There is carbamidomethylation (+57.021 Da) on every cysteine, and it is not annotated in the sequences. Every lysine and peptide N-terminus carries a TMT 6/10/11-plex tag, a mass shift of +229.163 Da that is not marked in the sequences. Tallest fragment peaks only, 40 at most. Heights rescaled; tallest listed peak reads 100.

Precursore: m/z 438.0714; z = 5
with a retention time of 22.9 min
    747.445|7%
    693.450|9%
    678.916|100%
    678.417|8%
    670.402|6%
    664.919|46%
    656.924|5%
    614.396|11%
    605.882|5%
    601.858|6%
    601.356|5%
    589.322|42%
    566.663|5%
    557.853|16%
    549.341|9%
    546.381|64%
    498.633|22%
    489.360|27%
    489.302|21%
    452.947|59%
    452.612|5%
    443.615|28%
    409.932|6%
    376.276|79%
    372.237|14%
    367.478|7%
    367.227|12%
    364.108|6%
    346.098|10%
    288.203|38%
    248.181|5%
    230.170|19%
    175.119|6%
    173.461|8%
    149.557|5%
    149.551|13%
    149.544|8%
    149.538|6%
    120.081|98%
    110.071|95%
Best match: KIREEIEHFGIK (99%)
Elemental formula: C92[13C]12H171N22[15N]3O25
Calculated monoisotopic mass: 2185.3192 Da
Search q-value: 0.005
Protein match: Septin-4 (SEPTIN4, O43236)
Residues: 305-316
Identified fragments:
- y1+, 376.276
- y2+, 489.360
- y3+, 546.381
- y4+, 693.450
- b5++, 557.853
- b5+++, 372.237
- b6++, 614.396
- b6+++, 409.932
- b7++, 678.916
- b7+++, 452.947
- b8++, 747.445
- b8+++, 498.633
- b10+++, 566.663
- b5-NH3++, 549.341
- b6-NH3++, 605.882
- b7-NH3++, 670.402
- imm H, 110.071
- imm F, 120.081
- cleaved tag, 230.170

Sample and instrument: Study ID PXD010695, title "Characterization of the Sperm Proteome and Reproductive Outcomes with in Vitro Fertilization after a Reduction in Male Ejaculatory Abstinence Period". The sample originates from Homo sapiens. Experimental condition: material: sperm from semen; clinical group: normal. Proteolytic enzyme: trypsin. The instrument in this experiment was Orbitrap Fusion; ions were fragmented by HCD.